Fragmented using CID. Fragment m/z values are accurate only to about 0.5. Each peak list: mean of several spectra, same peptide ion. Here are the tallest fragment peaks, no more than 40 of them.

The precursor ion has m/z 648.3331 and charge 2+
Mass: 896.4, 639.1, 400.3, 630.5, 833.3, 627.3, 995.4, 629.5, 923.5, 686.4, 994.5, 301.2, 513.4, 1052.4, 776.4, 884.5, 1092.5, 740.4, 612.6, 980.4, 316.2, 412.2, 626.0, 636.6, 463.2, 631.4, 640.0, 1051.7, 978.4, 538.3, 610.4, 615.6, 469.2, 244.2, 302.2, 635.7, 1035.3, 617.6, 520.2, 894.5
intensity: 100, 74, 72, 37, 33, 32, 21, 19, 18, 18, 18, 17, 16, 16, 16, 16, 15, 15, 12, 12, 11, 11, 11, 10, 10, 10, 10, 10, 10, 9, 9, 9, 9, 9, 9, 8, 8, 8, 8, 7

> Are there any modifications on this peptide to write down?
Yes; cyclisation to pyroglutamate on Q1.

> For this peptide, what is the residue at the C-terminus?
Lysine, symbol K.

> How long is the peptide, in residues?
It has 13 residues.

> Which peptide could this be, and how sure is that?
Q(-17.03)NDAGSINLPVGK
Probability: 98%

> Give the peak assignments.
y4+ = 400.3, y5+ = 513.4, y6+ = 627.3, y7+ = 740.4, y9+ = 884.5, b4+ = 412.2, b5+ = 469.2, b9+ = 896.4, b11+ = 1092.5, y6-NH3+ = 610.4, b6-H2O+ = 538.3, p-H2O++ = 639.1

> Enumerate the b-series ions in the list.
b4, b5, b9 and b11.

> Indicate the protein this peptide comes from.
Large ribosomal subunit protein uL1m (mrpl1, Q9P6M9), residues 189 to 201.

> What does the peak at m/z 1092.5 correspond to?
The peak at m/z 1092.5 is assigned to b11+, which represents the first 11 residues (QNDAGSINLPV), charge 1+.

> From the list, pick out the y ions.
y4, y5, y6, y7 and y9.